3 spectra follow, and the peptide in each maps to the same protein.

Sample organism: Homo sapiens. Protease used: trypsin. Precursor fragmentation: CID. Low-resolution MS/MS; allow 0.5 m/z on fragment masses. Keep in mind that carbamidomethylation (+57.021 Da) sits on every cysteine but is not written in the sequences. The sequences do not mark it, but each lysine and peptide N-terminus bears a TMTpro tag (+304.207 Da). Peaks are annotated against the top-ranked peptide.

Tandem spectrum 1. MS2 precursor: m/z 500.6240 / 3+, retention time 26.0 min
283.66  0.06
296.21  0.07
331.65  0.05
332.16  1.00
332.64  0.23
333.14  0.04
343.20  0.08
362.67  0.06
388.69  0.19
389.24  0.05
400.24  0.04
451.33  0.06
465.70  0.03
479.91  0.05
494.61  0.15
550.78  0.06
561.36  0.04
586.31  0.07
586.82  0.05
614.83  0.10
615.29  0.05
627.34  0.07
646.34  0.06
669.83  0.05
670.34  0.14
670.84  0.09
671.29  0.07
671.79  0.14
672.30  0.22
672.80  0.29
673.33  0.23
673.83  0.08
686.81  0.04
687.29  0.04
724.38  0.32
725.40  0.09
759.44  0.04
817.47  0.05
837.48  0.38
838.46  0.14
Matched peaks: b3++ 332.16 | y9 837.48 | y8 724.38 | b4++ 388.69 | y9 isotope 838.46 | b10++ 614.83 | y8 isotope 725.40 | b9++ 586.31 | y7 627.34 | y8++ 362.67 | b8++ 550.78 | b3-NH3 646.34 | b4-NH3 759.44 | y4 400.24 | b6++ 465.70
Match: RSDLPGGLAGPR
P(correct): 99%

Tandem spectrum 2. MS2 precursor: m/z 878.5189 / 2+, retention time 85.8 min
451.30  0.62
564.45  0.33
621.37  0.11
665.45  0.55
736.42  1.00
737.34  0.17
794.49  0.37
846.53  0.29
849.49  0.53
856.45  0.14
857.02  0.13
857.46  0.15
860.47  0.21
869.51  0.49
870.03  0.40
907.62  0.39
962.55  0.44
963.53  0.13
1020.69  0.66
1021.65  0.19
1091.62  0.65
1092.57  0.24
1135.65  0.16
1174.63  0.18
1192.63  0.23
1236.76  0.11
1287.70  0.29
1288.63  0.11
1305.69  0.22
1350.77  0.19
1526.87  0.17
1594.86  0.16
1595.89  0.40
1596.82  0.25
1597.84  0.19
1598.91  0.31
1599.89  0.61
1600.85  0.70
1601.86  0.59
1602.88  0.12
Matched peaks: b4 736.42 | y6 1020.69 | b7 1091.62 | y1 451.30 | y3 665.45 | b5 849.49 | p-H2O++ 869.51 | b6 962.55 | y5 907.62 | y4 794.49 | y2 564.45 | b9-H2O 1287.70 | b7 isotope 1092.57 | b8 1192.63 | b9 1305.69 | y9 1350.77 | y6 isotope 1021.65 | b8-H2O 1174.63 | b4 isotope 737.34 | y7 1135.65 | b6 isotope 963.53 | b3 621.37 | y8 1236.76 | b9-H2O isotope 1288.63
Match: TNTDILETLK
P(correct): 99%

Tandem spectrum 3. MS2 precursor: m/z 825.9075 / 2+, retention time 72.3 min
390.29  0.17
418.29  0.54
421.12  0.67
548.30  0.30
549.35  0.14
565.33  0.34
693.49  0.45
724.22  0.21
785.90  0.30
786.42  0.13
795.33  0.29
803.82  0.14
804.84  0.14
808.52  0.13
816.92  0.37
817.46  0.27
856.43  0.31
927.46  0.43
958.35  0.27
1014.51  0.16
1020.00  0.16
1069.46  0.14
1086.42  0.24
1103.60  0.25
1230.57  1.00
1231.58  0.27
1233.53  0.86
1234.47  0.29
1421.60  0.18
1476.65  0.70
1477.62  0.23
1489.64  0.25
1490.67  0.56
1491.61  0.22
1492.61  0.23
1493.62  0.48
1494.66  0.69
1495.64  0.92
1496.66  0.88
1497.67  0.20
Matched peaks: b8 1230.57 | y10 1233.53 | b10 1476.65 | y3 421.12 | b1 418.29 | b3 693.49 | b5 927.46 | p-H2O++ 816.92 | b2 565.33 | b4 856.43 | b2-NH3 548.30 | y7 795.33 | y10 isotope 1234.47 | y8 958.35 | b8 isotope 1231.58 | y9 1086.42 | b10 isotope 1477.62 | y6 724.22 | a1 390.29 | b6 1014.51 | b2-NH3 isotope 549.35 | y9-NH3 1069.46
Match: LFQYASTDMDR
P(correct): 99%

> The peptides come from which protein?
Myocyte-specific enhancer factor 2B (MEF2B, Q02080).

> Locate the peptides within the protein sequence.
LFQYASTDMDR (54-64), TNTDILETLK (80-89), RSDLPGGLAGPR (208-219).

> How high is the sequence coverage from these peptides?
The coverage comes to 33 of 365 residues, or 9%.